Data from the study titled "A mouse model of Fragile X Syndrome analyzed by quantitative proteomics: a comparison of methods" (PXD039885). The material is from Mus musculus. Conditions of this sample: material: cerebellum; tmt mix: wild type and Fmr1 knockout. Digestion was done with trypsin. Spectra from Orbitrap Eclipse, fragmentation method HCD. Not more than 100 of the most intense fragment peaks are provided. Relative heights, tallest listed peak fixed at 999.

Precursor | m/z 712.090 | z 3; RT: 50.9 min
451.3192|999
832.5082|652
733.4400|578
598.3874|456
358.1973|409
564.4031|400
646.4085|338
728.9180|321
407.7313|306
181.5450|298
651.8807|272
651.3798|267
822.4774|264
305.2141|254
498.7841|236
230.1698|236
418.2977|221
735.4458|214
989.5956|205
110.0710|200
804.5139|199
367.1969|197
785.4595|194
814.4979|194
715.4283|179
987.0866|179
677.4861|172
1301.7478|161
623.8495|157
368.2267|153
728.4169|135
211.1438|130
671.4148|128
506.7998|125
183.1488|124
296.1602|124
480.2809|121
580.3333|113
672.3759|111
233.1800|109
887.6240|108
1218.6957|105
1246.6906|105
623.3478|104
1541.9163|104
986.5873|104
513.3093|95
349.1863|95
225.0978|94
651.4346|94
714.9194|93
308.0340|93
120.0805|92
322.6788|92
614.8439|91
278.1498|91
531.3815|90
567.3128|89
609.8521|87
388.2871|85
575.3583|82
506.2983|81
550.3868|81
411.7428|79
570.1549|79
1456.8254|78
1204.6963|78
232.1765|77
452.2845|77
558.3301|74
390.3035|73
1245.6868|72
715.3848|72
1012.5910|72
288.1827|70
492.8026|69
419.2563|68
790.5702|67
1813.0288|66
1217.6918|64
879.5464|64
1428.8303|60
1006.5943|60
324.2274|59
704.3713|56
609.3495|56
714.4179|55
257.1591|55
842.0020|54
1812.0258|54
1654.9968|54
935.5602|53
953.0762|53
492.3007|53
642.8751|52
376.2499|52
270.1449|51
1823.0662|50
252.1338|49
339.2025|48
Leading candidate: (tmtpro)-AHMAVLSIQDLTVK(tmtpro)
Confidence: good, 95%
Modifications: a TMTpro tag on the N-terminus and a TMTpro tag on K14
Calculated mass: 2133.2477 Da
Explained intensity: 22%
Bond coverage: 9 of 13
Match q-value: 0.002
Observed mass: 2133.248 Da
Order taken from the database: L6-Q9, D10-L11
Peaks accounted for: 110.0710 immonium H, 257.1591 b2++, 305.2141 intact tag, 322.6788 b3++, 358.1973 b4++, 376.2499 b1+, 407.7313 b5++, 451.3192 y1+, 498.7841 b7-H2O++, 513.3093 b2+, 550.3868 y2+, 651.4346 y3+, 715.3848 b4+, 879.5464 y5+, 989.5956 y6-H2O+
Probably mixed in: (tmtpro)-LLDSVPPTAISHFK(tmtpro) (3+), giving 531.3815 b2+, 598.3874 y2+, 646.4085 b3+, 733.4400 b4+, 735.4458 y3+, 822.4774 y4+, 832.5082 b5+, 935.5602 y5+, 1006.5943 y6+, 1204.6963 y8+, 1301.7478 y9+